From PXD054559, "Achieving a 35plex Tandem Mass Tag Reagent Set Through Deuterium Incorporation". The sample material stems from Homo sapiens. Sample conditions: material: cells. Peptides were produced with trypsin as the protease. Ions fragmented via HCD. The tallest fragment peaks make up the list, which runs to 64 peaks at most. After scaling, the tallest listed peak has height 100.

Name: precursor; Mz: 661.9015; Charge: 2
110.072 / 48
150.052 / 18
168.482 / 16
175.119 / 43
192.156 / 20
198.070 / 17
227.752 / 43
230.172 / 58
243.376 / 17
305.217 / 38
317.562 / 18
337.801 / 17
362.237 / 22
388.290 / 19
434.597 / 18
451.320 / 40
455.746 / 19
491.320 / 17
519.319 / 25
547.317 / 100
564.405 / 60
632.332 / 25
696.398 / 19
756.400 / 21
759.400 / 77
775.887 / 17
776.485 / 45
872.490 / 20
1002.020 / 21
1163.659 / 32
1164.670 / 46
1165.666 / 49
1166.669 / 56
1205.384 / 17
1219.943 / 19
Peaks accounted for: {"y1 +K[TMTpro]": 451.320, "y2 +L": 564.405, "y4 +PD": 776.485, "b1 +[TMTpro]-G": 362.237, "b3 +AN": 547.317, "b5 +PD": 759.400, "b6 +L": 872.490, "a3": 519.319, "cleaved tag": 305.217}
Call: [TMTpro]-GANPDLK[TMTpro]
Assignment confidence: 85%
Runners-up: something else - 15%
Modified residues: a TMTpro tag on the N-terminus and a TMTpro tag on K7
Calculated monoisotopic mass: 1321.7851 Da
Error: +2.5 ppm
Share of listed intensity explained: 38%
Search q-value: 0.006
Protein: Cyclin-dependent kinase 4 inhibitor C (CDKN2C, P42773)
Residues: 60-66
Species: Homo sapiens